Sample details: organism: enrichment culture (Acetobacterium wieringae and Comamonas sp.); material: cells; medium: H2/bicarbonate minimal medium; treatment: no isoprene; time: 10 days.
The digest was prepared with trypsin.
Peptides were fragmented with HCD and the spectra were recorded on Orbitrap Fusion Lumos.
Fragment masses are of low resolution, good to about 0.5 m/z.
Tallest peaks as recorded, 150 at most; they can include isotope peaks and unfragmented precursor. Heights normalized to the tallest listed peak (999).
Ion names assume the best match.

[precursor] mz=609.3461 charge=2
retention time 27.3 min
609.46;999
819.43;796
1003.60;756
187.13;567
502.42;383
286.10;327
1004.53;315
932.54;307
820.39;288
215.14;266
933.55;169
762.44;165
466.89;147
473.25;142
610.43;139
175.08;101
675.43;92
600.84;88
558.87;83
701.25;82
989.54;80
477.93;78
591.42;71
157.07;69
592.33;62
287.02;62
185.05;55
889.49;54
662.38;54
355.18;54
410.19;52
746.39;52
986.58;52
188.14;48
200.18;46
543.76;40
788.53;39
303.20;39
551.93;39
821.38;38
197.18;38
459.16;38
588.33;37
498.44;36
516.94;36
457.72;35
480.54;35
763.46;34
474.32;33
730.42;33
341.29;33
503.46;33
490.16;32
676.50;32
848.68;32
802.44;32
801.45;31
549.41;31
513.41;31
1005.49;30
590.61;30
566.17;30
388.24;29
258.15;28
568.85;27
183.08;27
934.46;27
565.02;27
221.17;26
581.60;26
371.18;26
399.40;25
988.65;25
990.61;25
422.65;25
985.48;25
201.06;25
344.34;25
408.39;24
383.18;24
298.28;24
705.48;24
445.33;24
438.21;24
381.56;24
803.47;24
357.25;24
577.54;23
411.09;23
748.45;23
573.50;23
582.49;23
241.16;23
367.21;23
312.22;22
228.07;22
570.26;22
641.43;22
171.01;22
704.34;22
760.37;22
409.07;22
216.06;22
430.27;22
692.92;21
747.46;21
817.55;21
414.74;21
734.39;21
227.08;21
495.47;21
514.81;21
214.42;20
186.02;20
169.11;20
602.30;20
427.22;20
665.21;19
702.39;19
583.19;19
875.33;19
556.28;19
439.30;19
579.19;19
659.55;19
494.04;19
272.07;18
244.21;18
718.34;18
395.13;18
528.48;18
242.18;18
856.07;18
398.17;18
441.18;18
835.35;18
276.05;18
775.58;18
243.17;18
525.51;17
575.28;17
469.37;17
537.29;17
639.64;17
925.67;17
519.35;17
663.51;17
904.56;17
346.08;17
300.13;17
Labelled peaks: 819.43 y8+; 1003.60 y10+; 187.13 a2+; 502.42 y10++; 286.10 b3+; 1004.53 y10+ isotope; 932.54 y9+; 820.39 y8+ isotope; 215.14 b2+; 933.55 y9+ isotope; 762.44 y7+; 466.89 y9++; 473.25 y4+; 175.08 y1+; 675.43 y6+; 558.87 y11++; 157.07 y1-H2O+; 303.20 y2+; 197.18 b2-H2O+; 588.33 y5+; 763.46 y7+ isotope; 474.32 y4+ isotope; 676.50 y6+ isotope; 801.45 y8-H2O+; 258.15 a3+
Peptide: TIALGSSDGLKR
How sure: 99%
Modified residues: none
Elemental formula: C51H92N16O18
Residues whose order the peaks leave open: G9-L10